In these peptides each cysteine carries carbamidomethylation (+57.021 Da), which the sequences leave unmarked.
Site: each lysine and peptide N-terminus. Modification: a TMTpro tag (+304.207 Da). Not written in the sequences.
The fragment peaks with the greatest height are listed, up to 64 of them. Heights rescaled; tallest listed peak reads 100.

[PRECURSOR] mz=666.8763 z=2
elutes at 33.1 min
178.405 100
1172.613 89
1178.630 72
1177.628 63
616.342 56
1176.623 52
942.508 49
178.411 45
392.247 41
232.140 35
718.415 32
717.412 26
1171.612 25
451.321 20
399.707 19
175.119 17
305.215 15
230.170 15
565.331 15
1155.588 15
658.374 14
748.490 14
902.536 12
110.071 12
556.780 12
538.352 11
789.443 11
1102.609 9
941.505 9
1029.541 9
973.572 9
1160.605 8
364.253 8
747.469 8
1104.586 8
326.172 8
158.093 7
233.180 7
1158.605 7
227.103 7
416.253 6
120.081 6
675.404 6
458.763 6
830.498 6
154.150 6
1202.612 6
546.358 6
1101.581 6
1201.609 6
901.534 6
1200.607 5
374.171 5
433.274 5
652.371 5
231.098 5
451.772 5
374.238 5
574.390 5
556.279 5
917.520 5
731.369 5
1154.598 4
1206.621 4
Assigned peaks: 175.119: y1 | 232.140: y2 | 616.342: y6 | 731.369: y7 | 941.505: y9 | 392.247: b1 | 717.412: b4 | 830.498: b5 | 901.534: b6 | 158.093: y1-NH3 | 364.253: a1 | 574.390: a3 | 326.172: int(PLD) | 305.215: whole tag
Peptide candidates:
* SPLDLAAEGR, probability 99%
Modifications: only the fixed ones; Chemical formula: C51[13C]7H98N14[15N]2O19; Calculated monoisotopic mass: 1331.7370 Da; Bond coverage: 7 of 9; Source protein: E3 ubiquitin-protein ligase MIB2 (MIB2, Q96AX9); Protein positions: 772-781; Species: Homo sapiens; Observed mass: 1331.738 Da; Residues the ladder does not order: P2-L3, A7-E8

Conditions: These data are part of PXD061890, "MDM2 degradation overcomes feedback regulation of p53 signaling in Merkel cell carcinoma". Origin (species): Homo sapiens. Proteolytic enzyme: trypsin. Fragmentation was carried out by HCD, with Orbitrap Fusion Lumos as the instrument.